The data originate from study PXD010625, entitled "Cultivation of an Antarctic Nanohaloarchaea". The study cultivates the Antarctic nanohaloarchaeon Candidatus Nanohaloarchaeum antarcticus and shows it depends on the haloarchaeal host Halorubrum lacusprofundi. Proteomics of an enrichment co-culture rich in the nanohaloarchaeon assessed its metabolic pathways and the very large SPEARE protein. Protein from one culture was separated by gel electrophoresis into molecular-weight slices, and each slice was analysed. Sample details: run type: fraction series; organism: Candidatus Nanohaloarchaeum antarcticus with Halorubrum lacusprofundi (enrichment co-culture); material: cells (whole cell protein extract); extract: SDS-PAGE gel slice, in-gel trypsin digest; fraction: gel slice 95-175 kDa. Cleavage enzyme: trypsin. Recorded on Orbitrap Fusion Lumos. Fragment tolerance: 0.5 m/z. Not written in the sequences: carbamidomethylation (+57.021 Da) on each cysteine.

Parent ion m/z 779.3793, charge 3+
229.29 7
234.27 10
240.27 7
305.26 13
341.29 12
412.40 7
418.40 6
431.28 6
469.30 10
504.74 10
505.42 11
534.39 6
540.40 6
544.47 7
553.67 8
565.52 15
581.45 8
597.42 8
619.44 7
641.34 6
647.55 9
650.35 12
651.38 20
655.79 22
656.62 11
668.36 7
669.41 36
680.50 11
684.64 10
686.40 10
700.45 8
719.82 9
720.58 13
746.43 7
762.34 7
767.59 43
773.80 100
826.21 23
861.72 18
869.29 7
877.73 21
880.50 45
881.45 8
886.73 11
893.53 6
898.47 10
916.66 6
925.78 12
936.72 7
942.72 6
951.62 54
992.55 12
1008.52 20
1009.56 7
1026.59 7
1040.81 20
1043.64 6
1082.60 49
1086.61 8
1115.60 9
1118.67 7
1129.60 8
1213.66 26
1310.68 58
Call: QQDDKAPDKPMMALSDFIASK
Assignment confidence: near certain, 99%
Close rivals: none in contention
Modifications: none
Matched intensity: 69%
Cleavages seen: 16 of 20
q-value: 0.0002
Measured neutral mass: 2335.116 Da
Order taken from the database: P7-D8, S20-K21
Assignments: {"a2": 229.29, "y2": 234.27, "y3": 305.26, "y4": 418.40, "b4-H2O": 469.30, "y5": 565.52, "b5-H2O": 597.42, "y12++ or y18+++": 655.79, "b6-H2O": 668.36, "b6-NH3": 669.41, "y6": 680.50, "b6": 686.40, "y13++ or b13-H2O++": 719.82, "y7": 767.59, "precursor-H2O+++": 773.80, "y15++": 826.21, "y16++": 861.72, "y8": 880.50, "b16++": 886.73, "b8": 898.47, "y17-H2O++": 916.66, "y17++": 925.78, "y9": 951.62, "b9-H2O": 1008.52, "b9": 1026.59, "y19++": 1040.81, "y10": 1082.60, "b20-H2O++": 1086.61, "y11": 1213.66, "y12": 1310.68}